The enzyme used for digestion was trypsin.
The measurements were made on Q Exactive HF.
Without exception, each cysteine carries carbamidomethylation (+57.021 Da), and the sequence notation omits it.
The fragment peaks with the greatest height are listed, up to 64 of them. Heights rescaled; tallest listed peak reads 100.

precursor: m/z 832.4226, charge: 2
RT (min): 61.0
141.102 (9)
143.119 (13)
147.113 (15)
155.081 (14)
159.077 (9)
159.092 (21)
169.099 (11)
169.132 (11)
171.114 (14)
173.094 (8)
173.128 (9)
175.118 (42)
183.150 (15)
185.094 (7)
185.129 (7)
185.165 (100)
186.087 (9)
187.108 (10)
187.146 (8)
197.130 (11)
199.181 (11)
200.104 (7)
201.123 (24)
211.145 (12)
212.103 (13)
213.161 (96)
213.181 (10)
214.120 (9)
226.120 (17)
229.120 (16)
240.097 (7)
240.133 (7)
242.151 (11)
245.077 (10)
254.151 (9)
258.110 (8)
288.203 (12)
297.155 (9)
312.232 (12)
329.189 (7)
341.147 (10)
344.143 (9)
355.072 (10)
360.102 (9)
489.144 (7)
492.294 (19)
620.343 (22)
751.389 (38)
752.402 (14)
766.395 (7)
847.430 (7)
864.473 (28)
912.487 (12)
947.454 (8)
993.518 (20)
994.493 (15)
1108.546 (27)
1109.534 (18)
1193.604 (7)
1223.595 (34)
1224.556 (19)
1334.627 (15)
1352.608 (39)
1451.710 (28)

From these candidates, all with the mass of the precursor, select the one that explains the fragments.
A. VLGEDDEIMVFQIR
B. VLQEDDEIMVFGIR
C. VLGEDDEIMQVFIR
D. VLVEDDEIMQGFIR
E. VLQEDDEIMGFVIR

Option D. The b and y ions that match come to 4 for A, 5 for B, 4 for C, 13 for D and 4 for E.

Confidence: 0.99
Identified fragments:
175.118 → y1
185.165 → a2
186.087 → int QG
201.123 → int VE-CO
213.161 → b2
229.120 → int VE
245.077 → int ED
288.203 → y2
312.232 → b3
344.143 → int VED
360.102 → int EDD
489.144 → int EDDE
492.294 → y4
620.343 → y5
751.389 → y6
864.473 → y7
993.518 → y8
1108.546 → y9
1223.595 → y10
1334.627 → y11-H2O
1352.608 → y11
1451.710 → y12